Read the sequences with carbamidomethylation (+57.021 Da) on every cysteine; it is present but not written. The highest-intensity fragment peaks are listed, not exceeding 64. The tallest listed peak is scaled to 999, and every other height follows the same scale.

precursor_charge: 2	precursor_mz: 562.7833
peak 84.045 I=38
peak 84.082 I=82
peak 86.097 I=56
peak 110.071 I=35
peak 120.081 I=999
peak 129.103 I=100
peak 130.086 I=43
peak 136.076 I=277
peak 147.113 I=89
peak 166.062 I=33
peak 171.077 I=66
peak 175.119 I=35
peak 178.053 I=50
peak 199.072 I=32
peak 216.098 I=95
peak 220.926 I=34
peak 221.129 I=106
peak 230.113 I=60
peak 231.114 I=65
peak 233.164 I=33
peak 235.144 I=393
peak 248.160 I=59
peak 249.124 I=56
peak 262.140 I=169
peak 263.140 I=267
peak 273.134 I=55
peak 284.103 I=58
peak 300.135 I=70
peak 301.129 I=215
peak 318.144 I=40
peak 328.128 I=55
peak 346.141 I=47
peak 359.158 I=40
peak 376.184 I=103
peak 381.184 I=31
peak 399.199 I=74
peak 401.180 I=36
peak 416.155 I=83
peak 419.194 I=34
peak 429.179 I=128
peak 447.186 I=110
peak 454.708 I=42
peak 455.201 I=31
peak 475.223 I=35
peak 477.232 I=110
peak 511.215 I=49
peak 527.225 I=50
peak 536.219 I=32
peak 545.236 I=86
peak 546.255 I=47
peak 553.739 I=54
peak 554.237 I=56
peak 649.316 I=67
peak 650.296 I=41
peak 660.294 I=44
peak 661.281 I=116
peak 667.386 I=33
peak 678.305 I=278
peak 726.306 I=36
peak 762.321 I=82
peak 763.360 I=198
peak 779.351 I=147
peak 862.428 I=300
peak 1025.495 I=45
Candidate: VYVNSQADTK
Match confidence: 0.99
Chemical formula: C48H77N13O18; Monoisotopic mass: 1123.5510 Da; Precursor mass error: +1.0 ppm; Matched intensity: 33%; Bond coverage: 6 of 9; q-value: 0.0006; Neutral mass: 1123.552 Da; Order not fixed by the main ion series: S5-D8
Interpreted peaks:
Imm-Q-NH3 84.05
Imm-K-NH3 84.08
y(1)-H2O 129.10
y(1)-NH3 130.09
Imm-Y 136.08
y(1) 147.11
a(2) 235.14
y(2) 248.16
b(2) 263.14
y(5)-NH3 2+ 273.13
internal NSQA 401.18
b(5)-NH3 546.26
y(6) 649.32
y(7) 763.36
y(8) 862.43
y(9) 1025.50

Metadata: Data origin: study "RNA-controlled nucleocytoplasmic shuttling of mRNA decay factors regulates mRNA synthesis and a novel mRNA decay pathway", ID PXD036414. The origin of the sample is Saccharomyces cerevisiae. Sample details: treatment: anti-FLAG pull-down (bait Xrn1-FLAG); extract: SDS-PAGE in-gel tryptic digest. Protease: trypsin. Setup: Q Exactive, HCD.